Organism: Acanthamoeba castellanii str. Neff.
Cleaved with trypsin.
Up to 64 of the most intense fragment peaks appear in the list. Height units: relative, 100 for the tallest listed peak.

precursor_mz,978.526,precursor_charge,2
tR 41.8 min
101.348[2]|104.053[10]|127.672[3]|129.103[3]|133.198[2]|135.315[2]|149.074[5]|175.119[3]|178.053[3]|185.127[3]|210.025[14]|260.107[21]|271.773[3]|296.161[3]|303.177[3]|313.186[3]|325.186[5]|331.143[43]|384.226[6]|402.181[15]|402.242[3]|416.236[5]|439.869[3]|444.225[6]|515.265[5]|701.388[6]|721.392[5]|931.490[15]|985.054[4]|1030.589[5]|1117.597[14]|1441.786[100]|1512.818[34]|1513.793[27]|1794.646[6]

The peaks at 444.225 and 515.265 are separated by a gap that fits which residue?
The spacing comes out at 71.040. That corresponds to alanine (A), residue mass 71.037.

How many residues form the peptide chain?
It has 19 residues.

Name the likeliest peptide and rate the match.
#1 MQAIAPNLSVMVGELVGAR, very high, 99%

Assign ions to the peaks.
1441.786 = y14; 331.143 = b3; 1512.818 = y15; 260.107 = b2; 931.490 = y9; 1117.597 = y11; 104.053 = immonium M; 701.388 = y7; 444.225 = b4; 384.226 = int. QAIA; 1030.589 = y10; 721.392 = y14++; 325.186 = int. PNL; 515.265 = b5; 313.186 = int. QAI; 303.177 = y3; 175.119 = y1; 402.242 = y4; 185.127 = int. AI